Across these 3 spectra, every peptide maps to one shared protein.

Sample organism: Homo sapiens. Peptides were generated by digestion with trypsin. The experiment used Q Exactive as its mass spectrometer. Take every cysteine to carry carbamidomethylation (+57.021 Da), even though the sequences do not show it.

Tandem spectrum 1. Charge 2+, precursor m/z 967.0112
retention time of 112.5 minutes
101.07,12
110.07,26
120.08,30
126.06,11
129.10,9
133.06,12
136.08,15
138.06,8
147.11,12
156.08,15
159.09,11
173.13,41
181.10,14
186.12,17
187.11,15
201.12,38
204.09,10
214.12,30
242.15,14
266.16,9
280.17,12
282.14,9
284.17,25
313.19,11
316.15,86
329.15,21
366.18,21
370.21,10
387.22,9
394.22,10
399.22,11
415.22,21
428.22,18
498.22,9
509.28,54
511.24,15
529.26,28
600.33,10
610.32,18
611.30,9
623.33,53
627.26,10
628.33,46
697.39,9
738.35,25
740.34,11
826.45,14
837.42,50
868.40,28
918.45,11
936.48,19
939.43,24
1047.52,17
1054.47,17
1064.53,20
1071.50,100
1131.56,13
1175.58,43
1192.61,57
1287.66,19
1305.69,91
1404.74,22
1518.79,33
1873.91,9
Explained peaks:
147.11,y1
284.17,y2
509.28,y4
623.33,y5
738.35,y6
837.42,y7
936.48,y8
1064.53,y9
1192.61,y10
1305.69,y11
1404.74,y12
1518.79,y13
201.12,b2
316.15,b3
415.22,b4
529.26,b5
628.33,b6
129.10,y1-H2O
266.16,y2-H2O
1047.52,y9-NH3
1175.58,y10-NH3
1287.66,y11-H2O
610.32,b6-H2O
611.30,b6-NH3
173.13,a2
387.22,a4
600.33,a6
186.12,int(VN-CO)
214.12,int(VN)
242.15,int(IQ)
313.19,int(VNV)
329.15,int(DVN)
370.21,int(IQQ)
428.22,int(DVNV)
101.07,immonium Q
110.07,immonium H
Peptide matches: {"SLDVNVIQQVVDNPQHK": 0.99}

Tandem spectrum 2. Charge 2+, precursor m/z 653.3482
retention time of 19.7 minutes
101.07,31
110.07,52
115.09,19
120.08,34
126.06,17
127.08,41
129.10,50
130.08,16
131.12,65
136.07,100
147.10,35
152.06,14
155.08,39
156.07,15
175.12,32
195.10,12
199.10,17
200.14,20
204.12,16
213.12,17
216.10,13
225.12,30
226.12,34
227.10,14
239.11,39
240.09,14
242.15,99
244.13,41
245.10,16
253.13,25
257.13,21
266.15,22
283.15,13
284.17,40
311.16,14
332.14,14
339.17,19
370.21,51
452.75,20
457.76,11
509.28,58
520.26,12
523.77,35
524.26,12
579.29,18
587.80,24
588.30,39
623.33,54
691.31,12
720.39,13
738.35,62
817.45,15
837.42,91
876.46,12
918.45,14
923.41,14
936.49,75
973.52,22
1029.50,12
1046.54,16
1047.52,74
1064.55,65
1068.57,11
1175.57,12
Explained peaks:
284.17,y2
509.28,y4
623.33,y5
738.35,y6
837.42,y7
936.49,y8
1064.55,y9
242.15,b2
370.21,b3
1046.54,y9-H2O
1047.52,y9-NH3
523.77,y9-H2O++
524.26,y9-NH3++
1175.57,y10-NH3
587.80,y10-H2O++
588.30,y10-NH3++
225.12,b2-NH3
876.46,b8-H2O
226.12,int(PQ)
257.13,int(QQ)
101.07,immonium Q
110.07,immonium H
Peptide matches: {"IQQVVDNPQHK": 0.99}

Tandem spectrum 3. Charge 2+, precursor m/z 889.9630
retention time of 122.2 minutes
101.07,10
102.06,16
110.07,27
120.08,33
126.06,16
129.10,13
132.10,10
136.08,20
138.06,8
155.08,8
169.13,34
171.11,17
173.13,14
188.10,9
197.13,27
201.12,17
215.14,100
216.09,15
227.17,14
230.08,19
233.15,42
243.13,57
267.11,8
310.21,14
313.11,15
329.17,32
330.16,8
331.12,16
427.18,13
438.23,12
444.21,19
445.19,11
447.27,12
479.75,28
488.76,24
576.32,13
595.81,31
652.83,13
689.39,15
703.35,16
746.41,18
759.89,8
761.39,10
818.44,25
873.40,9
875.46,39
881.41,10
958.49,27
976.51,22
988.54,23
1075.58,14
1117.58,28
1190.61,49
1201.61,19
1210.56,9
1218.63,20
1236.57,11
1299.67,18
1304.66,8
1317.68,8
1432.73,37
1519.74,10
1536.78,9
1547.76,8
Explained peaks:
132.10,y1
233.15,y2
1536.78,y14
243.13,b2
689.39,b6
818.44,b7
875.46,b8
438.23,b8++
988.54,b9
1117.58,b10
1218.63,b11
1317.68,b12
1432.73,b13
330.16,y3-NH3
444.21,y4-H2O
445.19,y4-NH3
1210.56,y11-NH3
1519.74,y14-NH3
759.89,y14-H2O++
1299.67,b12-H2O
215.14,a2
169.13,int(PV-CO)
171.11,int(GL)
173.13,int(TV-CO)
197.13,int(PV)
201.12,int(TV)
230.08,int(DN)
267.11,int(HE)
310.21,int(PVL)
313.11,int(DNT-H2O)
331.12,int(DNT)
447.27,int(PVLH)
102.06,immonium E
110.07,immonium H
Peptide matches: {"LEPVLHEGLETVDNTL": 0.99}

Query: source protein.
BPI fold-containing family A member 2 (BPIFA2, Q96DR5).

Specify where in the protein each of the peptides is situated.
LEPVLHEGLETVDNTL (36-51), SLDVNVIQQVVDNPQHK (226-242), IQQVVDNPQHK (232-242).

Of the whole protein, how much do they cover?
The peptides include 33 of the 249 residues of the protein (13%).